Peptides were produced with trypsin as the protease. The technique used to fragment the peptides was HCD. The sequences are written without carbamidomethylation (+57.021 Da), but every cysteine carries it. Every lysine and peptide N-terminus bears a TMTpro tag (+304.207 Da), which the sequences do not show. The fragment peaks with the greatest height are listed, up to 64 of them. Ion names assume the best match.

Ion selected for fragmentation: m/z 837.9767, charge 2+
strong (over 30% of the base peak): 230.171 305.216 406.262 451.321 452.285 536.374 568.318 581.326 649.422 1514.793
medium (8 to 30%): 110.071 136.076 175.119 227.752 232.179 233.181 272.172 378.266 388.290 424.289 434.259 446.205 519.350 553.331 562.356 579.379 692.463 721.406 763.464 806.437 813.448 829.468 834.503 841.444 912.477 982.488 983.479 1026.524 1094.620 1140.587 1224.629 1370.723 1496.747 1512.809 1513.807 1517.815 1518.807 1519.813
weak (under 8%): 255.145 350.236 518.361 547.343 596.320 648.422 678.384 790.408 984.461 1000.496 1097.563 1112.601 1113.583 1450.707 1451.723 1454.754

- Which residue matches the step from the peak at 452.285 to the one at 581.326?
  Delta = 129.041; match: glutamate (E) (residue mass 129.043).

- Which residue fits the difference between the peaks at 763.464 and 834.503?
  The gap comes to 71.039. The residue that fits is alanine (A), residue mass 71.037.

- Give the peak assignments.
  649.422: y3, 581.326: b2, 451.321: y1, 305.216: cleaved tag, 452.285: b1, 1094.620: y7, 1026.524: b6, 912.477: b5, 841.444: b4, 553.331: a2, 813.448: a4, 763.464: y4, 834.503: y5, 136.076: imm. Y, 424.289: a1, 1224.629: b8, 446.205: internal PYAN, 678.384: b3

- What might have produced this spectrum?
  FEPYANPTK
Confidence: 90%

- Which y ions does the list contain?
  y1, y3, y4, y5 and y7.

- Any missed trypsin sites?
  It has none.